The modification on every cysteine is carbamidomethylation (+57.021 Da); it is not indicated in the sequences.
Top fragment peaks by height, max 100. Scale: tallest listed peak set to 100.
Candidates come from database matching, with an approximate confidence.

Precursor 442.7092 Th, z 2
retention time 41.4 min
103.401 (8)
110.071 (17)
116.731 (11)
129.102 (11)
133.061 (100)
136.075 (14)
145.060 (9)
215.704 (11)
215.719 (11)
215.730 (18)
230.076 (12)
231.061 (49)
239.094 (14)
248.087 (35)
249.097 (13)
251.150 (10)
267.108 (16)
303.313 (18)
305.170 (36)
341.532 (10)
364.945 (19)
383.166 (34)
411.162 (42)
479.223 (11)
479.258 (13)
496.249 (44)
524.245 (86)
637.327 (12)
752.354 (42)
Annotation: 110.071 [H immonium] | 133.061 [y1] | 145.060 [b2] | 230.076 [y2-H2O] | 231.061 [y2-NH3] | 248.087 [y2] | 249.097 [int(EH-H2O)] | 251.150 [int(HL)] | 267.108 [int(EH)] | 383.166 [a4] | 411.162 [b4] | 479.258 [int(HLID)] | 496.249 [a5] | 524.245 [b5] | 637.327 [b6] | 752.354 [b7]
Call: GSEHLIDN, 0.99
Formula: C36H57N11O15
Explained intensity: 73%
Backbone bonds with an ion: 5 of 7
Residues whose order the peaks leave open: G1-S2, E3-H4

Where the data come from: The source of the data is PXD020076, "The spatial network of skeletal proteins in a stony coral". Taxonomy: Stylophora pistillata. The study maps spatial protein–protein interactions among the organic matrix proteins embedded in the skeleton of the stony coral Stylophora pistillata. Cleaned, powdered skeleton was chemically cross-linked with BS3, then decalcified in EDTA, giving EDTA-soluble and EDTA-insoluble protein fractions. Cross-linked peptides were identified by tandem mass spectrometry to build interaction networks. Bleached skeletal powder cross-linked with BS3 (5 or 10 mM), decalcified in 0.5 M EDTA into soluble and insoluble fractions, SDS-PAGE stacked, in-gel trypsin digestion; C18 reversed-phase LC-MS/MS on Q Exactive HF, cross-link search. Conditions of this sample: material: skeleton (cleaned skeletal powder); treatment: BS3 cross-linking; extract: EDTA-soluble skeletal organic matrix. Digestion enzyme: trypsin. Spectrometer: Q Exactive HF.